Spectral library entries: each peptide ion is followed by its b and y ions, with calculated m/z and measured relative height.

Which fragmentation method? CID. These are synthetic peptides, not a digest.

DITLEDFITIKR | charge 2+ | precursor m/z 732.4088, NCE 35
{229.118, 5} b2+
{303.214, 8} y2+
{330.166, 14} b3+
{389.253, 2} y6++
{416.298, 9} y3+
{443.250, 4} b4+
{446.766, 3} y7++
{511.287, 8} y8++
{517.346, 40} y4+
{567.830, 26} y9++
{572.293, 7} b5+
{618.353, 100} y10++
{630.430, 26} y5+
{645.353, 1} b11++
{674.895, 34} y11++
{687.320, 11} b6+
{777.498, 65} y6+
{834.388, 8} b7+
{892.525, 67} y7+
{947.472, 4} b8+
{1021.568, 78} y8+
{1048.520, 3} b9+
{1134.652, 22} y9+
{1161.604, 1} b10+
{1235.699, 21} y10+
{1289.699, 1} b11+
{1348.783, 1} y11+

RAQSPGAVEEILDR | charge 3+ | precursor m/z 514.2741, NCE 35
{175.119, 8} y1+
{178.606, 1} b3++
{202.119, 1} y3++
{228.146, 1} b2+
{258.661, 4} y4++
{290.146, 47} y2+
{299.159, 2} b6++
{323.182, 3} y5++
{334.677, 12} b7++
{356.204, 7} b3+
{384.212, 56} b8++
{387.703, 14} y6++
{403.230, 53} y3+
{437.237, 17} y7++
{443.236, 6} b4+
{448.733, 35} b9++
{501.267, 1} y9++
{513.254, 1} b10++
{516.314, 1} y4+
{540.289, 1} b5+
{549.793, 5} y10++
{569.796, 100} b11++
{593.309, 2} y11++
{597.310, 5} b6+
{626.338, 61} b12++
{645.357, 31} y5+
{657.338, 1} y12++
{668.347, 29} b7+
{683.852, 16} b13++
{767.416, 22} b8+
{774.399, 37} y6+
{873.468, 5} y7+
{896.458, 4} b9+
{944.505, 1} y8+
{1001.526, 1} y9+
{1025.501, 5} b10+
{1098.579, 1} y10+
{1138.585, 1} b11+

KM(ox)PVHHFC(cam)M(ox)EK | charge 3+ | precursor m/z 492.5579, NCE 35
{147.113, 6} y1+
{187.099, 3} b3++
{212.099, 9} y3++
{276.138, 44} b2+
{276.155, 44} y2+
{292.114, 1} y4++
{305.163, 6} b5++
{365.649, 12} y5++
{373.692, 7} b6++
{423.191, 6} y3+
{434.178, 100} y6++
{447.226, 25} b7++
{527.242, 5} b8++
{552.242, 12} y8++
{609.318, 49} b5+
{674.286, 83} y10++
{730.290, 34} y5+
{867.349, 12} y6+
{893.445, 1} b7+

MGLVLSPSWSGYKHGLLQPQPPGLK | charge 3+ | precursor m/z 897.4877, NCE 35
{260.197, 1} y2+
{302.153, 7} b3+
{320.195, 1} y6++
{368.721, 1} y7++
{401.222, 6} b4+
{414.271, 1} y4+
{489.293, 1} y9++
{511.324, 3} y5+
{514.306, 5} b5+
{574.345, 2} y11++
{601.338, 5} b6+
{639.382, 2} y6+
{698.391, 2} b7+
{736.435, 14} y7+
{785.423, 3} b8+
{788.454, 6} y14++
{800.901, 1} b15++
{857.443, 6} b16++
{860.481, 8} y16++
{864.494, 9} y8+
{913.985, 2} b17++
{953.520, 5} y17++
{971.502, 1} b9+
{977.578, 10} y9+
{978.014, 10} b18++
{997.036, 4} y18++
{1045.563, 100} y19++
{1058.534, 1} b10+
{1089.079, 94} y20++
{1090.570, 13} b20++
{1115.555, 3} b11+
{1139.096, 1} b21++
{1145.621, 84} y21++
{1147.683, 4} y11+
{1187.622, 4} b22++
{1195.155, 20} y22++
{1216.133, 2} b23++
{1251.697, 2} y23++
{1272.675, 3} b24++
{1278.619, 1} b12+
{1280.208, 4} y24++
{1284.742, 2} y12+
{1406.714, 1} b13+
{1412.837, 1} y13+
{1632.922, 1} y15+

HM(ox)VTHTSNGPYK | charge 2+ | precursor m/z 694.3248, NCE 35
{285.102, 25} b2+
{384.170, 7} b3+
{462.703, 4} b8++
{464.250, 10} y4+
{485.218, 5} b4+
{539.740, 6} b10++
{578.293, 15} y5+
{621.272, 33} b11++
{622.277, 4} b5+
{625.795, 100} y11++
{665.325, 27} y6+
{723.324, 8} b6+
{766.373, 18} y7+
{903.432, 16} y8+
{924.399, 5} b8+
{981.421, 7} b9+
{1004.480, 31} y9+
{1103.548, 59} y10+
{1250.583, 5} y11+

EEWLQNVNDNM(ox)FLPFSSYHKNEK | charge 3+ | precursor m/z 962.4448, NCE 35
{276.155, 1} y2+
{390.198, 3} y3+
{445.172, 13} b3+
{453.227, 1} y7++
{496.743, 5} y8++
{518.293, 4} y4+
{558.256, 6} b4+
{618.804, 78} y10++
{655.352, 6} y5+
{675.346, 20} y11++
{686.314, 8} b5+
{748.880, 3} y12++
{800.357, 9} b6+
{818.416, 6} y6+
{822.398, 3} y13++
{879.419, 48} y14++
{899.426, 31} b7+
{905.448, 15} y7+
{992.480, 3} y8+
{993.954, 80} y16++
{1013.469, 2} b8+
{1100.510, 100} y18++
{1128.496, 5} b9+
{1139.548, 6} y9+
{1184.521, 2} b19++
{1221.081, 10} y20++
{1236.601, 8} y10+
{1242.539, 3} b10+
{1248.568, 2} b20++
{1305.589, 4} b21++
{1314.121, 6} y21++
{1378.642, 3} y22++
{1389.574, 3} b11+
{1496.753, 1} y12+
{1536.642, 2} b12+
{1643.789, 1} y13+
{1649.726, 4} b13+

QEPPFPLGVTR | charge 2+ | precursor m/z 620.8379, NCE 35
{175.119, 2} y1+
{258.108, 2} b2+
{273.174, 1} y5++
{276.167, 55} y2+
{375.235, 4} y3+
{395.235, 2} y7++
{432.257, 12} y4+
{452.214, 4} b4+
{492.287, 81} y9++
{545.341, 6} y5+
{599.282, 22} b5+
{642.393, 100} y6+
{696.335, 1} b6+
{789.462, 2} y7+
{809.419, 16} b7+
{886.515, 1} y8+
{965.509, 1} b9+
{1066.557, 1} b10+
{1112.610, 2} y10+

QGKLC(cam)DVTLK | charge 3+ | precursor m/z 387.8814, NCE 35
{147.113, 10} y1+
{181.126, 4} y3++
{186.087, 1} b2+
{214.137, 1} b4++
{230.660, 9} y4++
{260.197, 13} y2+
{288.174, 5} y5++
{294.152, 3} b5++
{314.182, 8} b3+
{351.666, 8} b6++
{361.245, 100} y3+
{368.189, 10} y6++
{401.200, 4} b7++
{424.731, 3} y7++
{427.266, 11} b4+
{451.724, 2} b8++
{460.313, 30} y4+
{488.778, 3} y8++
{517.289, 21} y9++
{575.340, 31} y5+
{587.297, 1} b5+
{702.324, 1} b6+
{735.371, 1} y6+
{848.455, 1} y7+
{902.440, 1} b8+

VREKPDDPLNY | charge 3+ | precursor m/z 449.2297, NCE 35
{128.592, 1} b2++
{182.081, 19} y1+
{193.113, 1} b3++
{256.177, 1} b2+
{257.161, 1} b4++
{296.124, 7} y2+
{305.687, 1} b5++
{363.201, 1} b6++
{385.219, 1} b3+
{409.208, 1} y3+
{420.714, 3} b7++
{469.241, 8} b8++
{481.235, 1} y8++
{506.261, 1} y4+
{513.314, 1} b4+
{525.783, 59} b9++
{582.804, 100} b10++
{621.288, 1} y5+
{725.394, 1} b6+
{840.421, 1} b7+
{937.474, 1} b8+
{1050.558, 1} b9+

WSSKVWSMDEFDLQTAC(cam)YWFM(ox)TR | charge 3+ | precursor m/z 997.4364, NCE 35
{361.151, 3} b3+
{423.202, 14} y3+
{431.216, 1} b7++
{460.210, 2} y6++
{489.246, 9} b4+
{540.226, 13} y7++
{554.250, 2} b9++
{570.270, 68} y4+
{588.314, 17} b5+
{626.268, 6} y9++
{690.297, 11} y10++
{692.306, 11} b11++
{746.839, 11} y11++
{756.350, 69} y5+
{774.393, 37} b6+
{806.361, 26} b13++
{861.425, 22} b7+
{870.390, 40} b14++
{919.413, 56} y6+
{920.914, 51} b15++
{942.408, 9} y14++
{956.433, 50} b16++
{999.922, 1} y15++
{1036.448, 11} b17++
{1065.442, 3} y16++
{1079.444, 100} y7+
{1107.493, 10} b9+
{1108.958, 19} y17++
{1117.980, 17} b18++
{1150.481, 60} y8+
{1201.998, 13} y18++
{1211.019, 48} b19++
{1236.535, 19} b10+
{1251.529, 66} y9+
{1251.532, 66} y19++
{1284.554, 17} b20++
{1315.579, 7} y20++
{1359.095, 18} y21++
{1379.587, 33} y10+
{1383.604, 10} b11+
{1402.611, 4} y22++
{1408.595, 13} b22++
{1492.671, 6} y11+
{1498.631, 13} b12+
{1607.698, 5} y12+
{1611.715, 14} b13+
{1739.773, 6} b14+
{1754.766, 3} y13+
{1840.821, 1} b15+
{1911.858, 2} b16+

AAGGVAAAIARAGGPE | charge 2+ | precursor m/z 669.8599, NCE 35
{200.103, 1} b3+
{245.113, 36} y2+
{257.124, 4} b4+
{302.135, 36} y3+
{356.193, 18} b5+
{359.156, 18} y4+
{427.230, 21} b6+
{430.193, 47} y5+
{455.267, 1} b11++
{456.749, 1} y10++
{490.785, 1} b12++
{492.267, 1} y11++
{498.267, 30} b7+
{519.296, 1} b13++
{547.807, 3} b14++
{569.304, 51} b8+
{570.312, 9} y13++
{586.294, 100} y6+
{596.333, 7} b15++
{598.823, 2} y14++
{634.341, 1} y15++
{657.331, 88} y7+
{682.388, 38} b9+
{753.425, 67} b10+
{770.416, 74} y8+
{841.453, 69} y9+
{909.526, 88} b11+
{912.490, 43} y10+
{980.564, 49} b12+
{983.527, 63} y11+
{1037.585, 69} b13+
{1082.595, 2} y12+
{1094.607, 49} b14+
{1139.617, 1} y13+
{1191.659, 1} b15+
{1196.638, 1} y14+